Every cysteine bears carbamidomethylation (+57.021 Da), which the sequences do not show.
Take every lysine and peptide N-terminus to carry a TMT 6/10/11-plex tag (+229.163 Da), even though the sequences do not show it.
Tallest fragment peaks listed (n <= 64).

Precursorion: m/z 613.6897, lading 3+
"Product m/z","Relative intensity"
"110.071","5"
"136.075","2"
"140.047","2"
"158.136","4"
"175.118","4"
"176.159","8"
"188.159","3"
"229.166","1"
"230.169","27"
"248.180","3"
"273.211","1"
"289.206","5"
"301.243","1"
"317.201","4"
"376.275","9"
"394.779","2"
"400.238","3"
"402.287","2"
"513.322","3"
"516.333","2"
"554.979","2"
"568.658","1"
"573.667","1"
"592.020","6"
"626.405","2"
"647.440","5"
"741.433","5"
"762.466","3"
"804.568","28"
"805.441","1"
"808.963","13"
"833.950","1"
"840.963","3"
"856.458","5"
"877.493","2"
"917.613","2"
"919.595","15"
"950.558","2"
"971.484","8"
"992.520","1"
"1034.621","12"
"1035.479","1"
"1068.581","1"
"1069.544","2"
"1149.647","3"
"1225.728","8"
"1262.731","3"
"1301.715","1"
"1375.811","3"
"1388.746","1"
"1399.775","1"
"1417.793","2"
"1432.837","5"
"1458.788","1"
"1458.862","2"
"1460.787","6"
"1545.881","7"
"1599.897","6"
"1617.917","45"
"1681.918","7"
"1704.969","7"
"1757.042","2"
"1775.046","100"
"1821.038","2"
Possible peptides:
1) SM(ox)LIDDDAKK [firm, 99%]
PTMs: oxidation on M2 | Molecular formula: C71[13C]12H142N15[15N]3O25S | Calculated monoisotopic mass: 1838.0428 Da | Precursor mass error: +2.4 ppm | Matched intensity: 32% | Bonds covered: 8 of 9 | Species: Nematostella vectensis | Neutral mass: 1838.047 Da | Stretches of unproven order: A8-K9
Annotation: whole tag at 230.169, a1 at 289.206, b1 at 317.201, y1 at 376.275, b2-CH4SO at 400.238, b3-CH4SO at 513.322, b4-CH4SO at 626.405, b5-CH4SO at 741.433, y3 at 804.568, b6-CH4SO at 856.458, y4 at 919.595, b7-CH4SO at 971.484, y5 at 1034.621, b7 at 1035.479, y6 at 1149.647, y7 at 1262.731, y8 at 1375.811, b9-CH4SO at 1399.775

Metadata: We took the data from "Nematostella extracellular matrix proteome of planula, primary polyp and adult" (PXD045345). Species: Nematostella vectensis. The sample: material: decellularized mesoglea (extracellular matrix). The digest was prepared with trypsin. Spectra were acquired on Q Exactive.